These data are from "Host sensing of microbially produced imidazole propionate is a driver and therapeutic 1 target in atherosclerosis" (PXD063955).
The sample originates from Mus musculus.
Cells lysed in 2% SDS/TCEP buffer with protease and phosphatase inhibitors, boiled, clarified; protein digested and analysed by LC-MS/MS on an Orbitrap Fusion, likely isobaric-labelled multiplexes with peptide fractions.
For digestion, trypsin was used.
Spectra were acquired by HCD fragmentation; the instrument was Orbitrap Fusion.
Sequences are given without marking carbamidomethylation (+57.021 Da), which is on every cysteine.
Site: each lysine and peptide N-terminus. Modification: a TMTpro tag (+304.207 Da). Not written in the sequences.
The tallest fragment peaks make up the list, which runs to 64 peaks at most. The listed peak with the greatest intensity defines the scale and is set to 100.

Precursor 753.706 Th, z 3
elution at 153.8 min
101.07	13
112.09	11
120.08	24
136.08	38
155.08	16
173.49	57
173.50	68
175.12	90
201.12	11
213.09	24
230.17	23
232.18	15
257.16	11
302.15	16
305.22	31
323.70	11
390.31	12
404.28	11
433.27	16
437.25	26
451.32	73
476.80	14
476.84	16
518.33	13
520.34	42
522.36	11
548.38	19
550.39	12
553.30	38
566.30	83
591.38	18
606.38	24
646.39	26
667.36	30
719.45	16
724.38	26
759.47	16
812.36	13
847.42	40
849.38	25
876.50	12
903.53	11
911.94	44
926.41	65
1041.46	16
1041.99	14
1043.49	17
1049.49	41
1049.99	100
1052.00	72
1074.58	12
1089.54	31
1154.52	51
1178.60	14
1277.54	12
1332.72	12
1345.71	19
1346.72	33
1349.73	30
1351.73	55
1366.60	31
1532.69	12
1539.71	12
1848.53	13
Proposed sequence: ISTMRPDIDNMDEYVR
Match probability: 0.99
Mods: only the fixed ones; Matched intensity: 37%; Protein: Splicing factor 3B subunit 1 (Sf3b1, Q99NB9); Location: 610-625; Taxon: Mus musculus; Precursor neutral mass: 2258.096 Da; Order not fixed by the main ion series: I1-T3, M4-R5, P6-D7, I8-D9, M11-D12, Y14-V15
Assignments: 175.12 y1, 566.30 y4, 926.41 y7, 1154.52 y9, 911.94 b13^2, 847.42 b12^2, 553.30 b7^2, 136.08 imm(Y), 305.22 cleaved tag, 1366.60 y11, 667.36 b9^2, 724.38 b10^2, 437.25 y3, 606.38 b3, 812.36 y6, 876.50 b5-17, 390.31 a1, 112.09 imm(R-17), 257.16 y2-17